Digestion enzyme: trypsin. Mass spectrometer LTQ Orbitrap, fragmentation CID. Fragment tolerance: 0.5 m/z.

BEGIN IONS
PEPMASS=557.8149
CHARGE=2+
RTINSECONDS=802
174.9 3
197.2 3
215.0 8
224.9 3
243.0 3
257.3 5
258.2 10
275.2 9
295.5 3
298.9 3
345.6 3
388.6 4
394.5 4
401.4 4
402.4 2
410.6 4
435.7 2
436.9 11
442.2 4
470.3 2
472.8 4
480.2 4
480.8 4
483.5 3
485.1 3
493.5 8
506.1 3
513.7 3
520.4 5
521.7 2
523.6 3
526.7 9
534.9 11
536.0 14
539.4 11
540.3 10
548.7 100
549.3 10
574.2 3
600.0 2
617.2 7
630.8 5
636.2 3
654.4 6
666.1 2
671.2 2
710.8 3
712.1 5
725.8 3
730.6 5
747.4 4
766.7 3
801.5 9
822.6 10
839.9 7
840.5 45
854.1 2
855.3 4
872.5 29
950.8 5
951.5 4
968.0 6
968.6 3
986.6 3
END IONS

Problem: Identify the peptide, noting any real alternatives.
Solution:
  ELAAIRGEQK (very high)

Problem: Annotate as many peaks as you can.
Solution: y2-H2O+ 257.3; y2-NH3+ 258.2; y2+ 275.2; y8++ 436.9; a5+ 470.3; b5-H2O+ 480.2; y9++ 493.5; prec-H2O++ 548.7; b6+ 654.4; y7+ 801.5; b8-H2O+ 822.6; b8+ 840.5; y8+ 872.5; b9-NH3+ 951.5